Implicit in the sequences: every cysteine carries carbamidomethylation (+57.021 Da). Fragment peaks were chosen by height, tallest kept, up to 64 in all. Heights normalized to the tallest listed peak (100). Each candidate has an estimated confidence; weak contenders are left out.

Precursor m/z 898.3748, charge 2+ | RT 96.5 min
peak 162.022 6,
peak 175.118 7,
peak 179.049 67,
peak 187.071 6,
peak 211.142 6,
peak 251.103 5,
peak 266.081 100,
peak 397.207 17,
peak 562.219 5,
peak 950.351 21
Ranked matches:
  FGNGDADSADPIADALSC (confidence 0.60)
Precursor neutral mass: 1794.735 Da
Labelled peaks:
179.05  y1+ +C
266.08  y2+ +S
562.22  b6+
950.35  b10+
187.07  int. DA
211.14  int. PI
397.21  int. ADPI

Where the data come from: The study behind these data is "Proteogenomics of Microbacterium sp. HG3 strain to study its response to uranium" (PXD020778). The origin of the sample is Microbacterium sp. Recorded for this sample: strain: HG3. Proteins were digested with trypsin. MS used: Q Exactive HF.